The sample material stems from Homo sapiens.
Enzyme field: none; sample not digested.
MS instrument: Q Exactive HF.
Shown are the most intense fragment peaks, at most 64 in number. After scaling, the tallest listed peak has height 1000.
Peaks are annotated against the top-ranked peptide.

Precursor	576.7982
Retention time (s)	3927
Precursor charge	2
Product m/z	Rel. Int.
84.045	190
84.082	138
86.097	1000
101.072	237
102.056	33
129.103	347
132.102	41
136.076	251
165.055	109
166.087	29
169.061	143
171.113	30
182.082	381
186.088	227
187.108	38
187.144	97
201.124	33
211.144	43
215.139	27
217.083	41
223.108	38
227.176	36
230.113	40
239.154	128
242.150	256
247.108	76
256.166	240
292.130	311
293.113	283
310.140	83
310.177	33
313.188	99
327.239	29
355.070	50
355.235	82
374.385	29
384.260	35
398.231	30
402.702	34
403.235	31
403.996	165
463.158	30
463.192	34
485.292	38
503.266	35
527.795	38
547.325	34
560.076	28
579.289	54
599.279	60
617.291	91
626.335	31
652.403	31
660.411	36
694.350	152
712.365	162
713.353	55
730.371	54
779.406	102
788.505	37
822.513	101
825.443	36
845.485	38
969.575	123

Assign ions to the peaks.
immonium L/I	86.097
y1	182.082
y2-18	292.130
y2-17	293.113
immonium Y	136.076
immonium Q	101.072
immonium Q-17	84.045
b7-18	712.365
b6	617.291
y2	310.140
internal ILQ	355.235
b6-18	599.279
b7-17	713.353
b7	730.371
b2	230.113
b8-18	825.443

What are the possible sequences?
- TQQGTTILQY [high]

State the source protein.
Cyclic AMP-dependent transcription factor ATF-1 (ATF1, P18846), residues 142 to 151.

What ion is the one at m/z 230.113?
The peak at m/z 230.113 is b2: the first 2 residues (TQ), charge 1+.

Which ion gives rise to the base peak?
Ion: immonium L/I. m/z: 86.097. Corresponds to the immonium ion of leucine or isoleucine.

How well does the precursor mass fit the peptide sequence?
The deviation from the calculated m/z of 576.7984 is -0.4 ppm.